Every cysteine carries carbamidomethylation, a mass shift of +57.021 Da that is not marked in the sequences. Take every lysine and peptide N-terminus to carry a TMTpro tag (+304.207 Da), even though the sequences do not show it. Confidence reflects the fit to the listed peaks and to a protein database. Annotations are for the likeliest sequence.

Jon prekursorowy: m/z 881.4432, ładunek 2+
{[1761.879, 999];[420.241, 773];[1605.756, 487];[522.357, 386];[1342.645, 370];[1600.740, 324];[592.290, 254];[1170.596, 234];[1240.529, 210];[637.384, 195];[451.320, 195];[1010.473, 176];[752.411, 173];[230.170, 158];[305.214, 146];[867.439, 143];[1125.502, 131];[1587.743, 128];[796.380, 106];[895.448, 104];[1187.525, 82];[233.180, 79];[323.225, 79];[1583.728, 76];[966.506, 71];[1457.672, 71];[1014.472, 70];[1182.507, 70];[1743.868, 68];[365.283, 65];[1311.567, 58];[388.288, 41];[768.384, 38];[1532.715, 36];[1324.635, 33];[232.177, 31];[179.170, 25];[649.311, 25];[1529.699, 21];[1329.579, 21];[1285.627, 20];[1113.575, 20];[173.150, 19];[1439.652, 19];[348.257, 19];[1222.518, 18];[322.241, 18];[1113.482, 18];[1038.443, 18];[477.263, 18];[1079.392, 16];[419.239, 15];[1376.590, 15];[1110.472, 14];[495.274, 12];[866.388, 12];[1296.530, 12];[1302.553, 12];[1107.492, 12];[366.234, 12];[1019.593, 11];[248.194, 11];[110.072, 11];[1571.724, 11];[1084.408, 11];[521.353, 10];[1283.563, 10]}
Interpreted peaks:
451.320: y1
522.357: y2
637.384: y3
752.411: y4
867.439: y5
966.506: y6
1113.575: y7
1170.596: y8
1285.627: y9
1342.645: y10
420.241: b1
477.263: b2
592.290: b3
649.311: b4
796.380: b5
895.448: b6
1010.473: b7
1125.502: b8
1240.529: b9
1311.567: b10
1324.635: y10-H2O
1107.492: b8-H2O
1222.518: b9-H2O
768.384: a5
1283.563: a10
1761.879: prec
305.214: cleaved tag
Hits: {"N(deam)GDGFVDDDAK": "99%"}
Chemical formula: C63[13C]14H118N14[15N]4O28 | Bonds covered: 10 of 10 | Species: Python bivittatus | Neutral mass: 1760.872 Da | Stretches of unproven order: none

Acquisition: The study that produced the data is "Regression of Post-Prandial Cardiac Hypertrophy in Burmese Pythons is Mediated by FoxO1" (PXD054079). Sample organism: Python bivittatus. The sample: material: heart ventricle tissue; mixed: pooled feeding timepoints (TMT multiplex). The sample was digested using trypsin. Mass spectrometer: Q Exactive HF-X. These are deconvoluted peaks, so an ion of higher charge, the precursor included, can appear at its 1+ m/z.